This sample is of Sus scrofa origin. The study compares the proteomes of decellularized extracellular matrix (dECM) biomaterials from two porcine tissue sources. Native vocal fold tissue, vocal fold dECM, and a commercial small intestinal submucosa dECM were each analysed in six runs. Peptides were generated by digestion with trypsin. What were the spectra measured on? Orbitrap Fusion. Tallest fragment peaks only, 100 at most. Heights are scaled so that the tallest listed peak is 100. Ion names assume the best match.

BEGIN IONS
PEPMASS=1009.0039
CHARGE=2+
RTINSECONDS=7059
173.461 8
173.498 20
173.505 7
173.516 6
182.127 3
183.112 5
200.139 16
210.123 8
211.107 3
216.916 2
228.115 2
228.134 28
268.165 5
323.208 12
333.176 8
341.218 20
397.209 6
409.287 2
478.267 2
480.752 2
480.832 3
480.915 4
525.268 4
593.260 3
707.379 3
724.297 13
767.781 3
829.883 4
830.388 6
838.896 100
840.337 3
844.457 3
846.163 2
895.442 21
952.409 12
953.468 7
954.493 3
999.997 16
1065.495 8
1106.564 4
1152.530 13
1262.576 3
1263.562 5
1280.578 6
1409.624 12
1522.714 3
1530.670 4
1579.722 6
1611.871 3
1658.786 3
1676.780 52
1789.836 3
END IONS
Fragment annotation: 333.176 is y3 +GEK, 593.260 is y5 +C[+58.0055]V, 724.297 is y6 +M, 952.409 is y8 +LD, 1065.495 is y9 +L, 1152.530 is y10 +S, 1280.578 is y11 +Q, 1409.624 is y12 +E, 1522.714 is y13 +L, 1579.722 is y14 +G, 1676.780 is y15 +P, 838.896 is y15^2+, 895.442 is y16^2+ +I, 228.134 is b2 +QV, 341.218 is b3 +I, 1262.576 is y11-H2O, 1263.562 is y11-NH3, 1658.786 is y15-H2O, 829.883 is y15-H2O^2+, 830.388 is y15-NH3^2+, 210.123 is b2-H2O, 211.107 is b2-NH3, 323.208 is b3-H2O, 478.267 is b5-NH3, 200.139 is a2, 999.997 is precursor-H2O^2+, 268.165 is internal IPG, 397.209 is internal PGLE, 525.268 is internal PGLEQ
Sequence: QVIPGLEQSLLDMC[+58.0055]VGEK (confident)
Mods: carboxymethylation on C14; Formula: C86H145N21O30S2; Error: +1.2 ppm; Intensity explained: 80%; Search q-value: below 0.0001; Neutral mass: 2015.993 Da